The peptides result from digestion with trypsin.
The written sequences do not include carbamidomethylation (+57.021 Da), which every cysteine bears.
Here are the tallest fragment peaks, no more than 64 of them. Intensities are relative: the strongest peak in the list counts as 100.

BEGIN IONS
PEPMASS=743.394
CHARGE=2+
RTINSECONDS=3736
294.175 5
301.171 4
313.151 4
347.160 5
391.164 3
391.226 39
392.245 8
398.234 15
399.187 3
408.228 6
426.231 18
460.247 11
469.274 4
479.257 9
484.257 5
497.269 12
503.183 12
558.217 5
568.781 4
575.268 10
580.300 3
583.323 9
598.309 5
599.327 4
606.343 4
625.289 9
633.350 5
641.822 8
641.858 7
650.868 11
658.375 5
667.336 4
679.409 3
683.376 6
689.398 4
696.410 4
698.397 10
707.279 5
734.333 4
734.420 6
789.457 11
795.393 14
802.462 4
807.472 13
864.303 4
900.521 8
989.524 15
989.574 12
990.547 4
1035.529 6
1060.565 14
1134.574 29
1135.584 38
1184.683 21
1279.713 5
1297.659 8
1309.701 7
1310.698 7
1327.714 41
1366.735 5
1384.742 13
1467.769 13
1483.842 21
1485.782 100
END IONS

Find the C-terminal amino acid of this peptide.
Arginine, written R.

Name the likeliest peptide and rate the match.
TGPGIATSLIDLGDR
Conf.: 99%
Other candidates: none

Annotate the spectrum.
313.151	b4
347.160	y3
408.228	b5-H2O
426.231	b5
460.247	y4
469.274	a6
479.257	b6-H2O
497.269	b6
575.268	y5
580.300	b7-H2O
598.309	b7
667.336	b8-H2O
989.524	y9
1060.565	y10
1309.701	y13-H2O
1310.698	y13-NH3
1327.714	y13
1366.735	y14-H2O
1384.742	y14
1485.782	p